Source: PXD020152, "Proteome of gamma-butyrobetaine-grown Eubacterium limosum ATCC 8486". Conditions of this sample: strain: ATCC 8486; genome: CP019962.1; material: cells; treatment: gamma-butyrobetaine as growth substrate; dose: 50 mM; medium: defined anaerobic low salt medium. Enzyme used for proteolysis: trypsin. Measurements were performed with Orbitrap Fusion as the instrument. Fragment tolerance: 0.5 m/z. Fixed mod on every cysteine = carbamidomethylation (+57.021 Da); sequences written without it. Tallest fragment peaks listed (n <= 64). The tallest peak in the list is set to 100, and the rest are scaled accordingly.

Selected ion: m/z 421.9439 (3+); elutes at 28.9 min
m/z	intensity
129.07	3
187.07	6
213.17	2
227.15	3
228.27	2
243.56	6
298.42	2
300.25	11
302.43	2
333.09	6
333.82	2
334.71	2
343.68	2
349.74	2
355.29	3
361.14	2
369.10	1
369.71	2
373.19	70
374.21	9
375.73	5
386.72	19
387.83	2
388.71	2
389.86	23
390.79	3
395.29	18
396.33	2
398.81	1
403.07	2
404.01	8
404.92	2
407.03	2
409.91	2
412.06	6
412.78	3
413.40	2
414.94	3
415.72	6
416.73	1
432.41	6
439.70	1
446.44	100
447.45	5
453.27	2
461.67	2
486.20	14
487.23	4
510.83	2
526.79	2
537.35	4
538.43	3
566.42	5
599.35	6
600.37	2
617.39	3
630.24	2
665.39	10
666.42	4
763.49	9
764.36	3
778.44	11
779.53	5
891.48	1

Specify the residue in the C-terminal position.
Arginine (R)

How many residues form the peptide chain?
Number of residues: 11.

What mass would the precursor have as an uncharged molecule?
Applying (m/z − 1.00728) × 3 yields 1262.810 Da.

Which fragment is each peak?
y3 +PTR = 373.19 | y3^2 = 187.07 | y4 +L = 486.20 | y5 +L = 599.35 | y5^2 = 300.25 | b4^2 = 227.15 | b5 +L = 566.42 | b6 +V = 665.39 | b6^2 = 333.09 | b7 +L = 778.44 | b7^2 = 389.86 | b8^2 +L = 446.44 | y3 13C = 374.21 | y4 13C = 487.23 | y5 13C = 600.37 | b6 13C = 666.42 | b7 13C = 779.53

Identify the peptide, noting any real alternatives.
- KPQVLVLLPTR, confident

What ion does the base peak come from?
Peak m/z 446.44 -> b8^2: the first 8 residues (KPQVLVLL), charge 2+.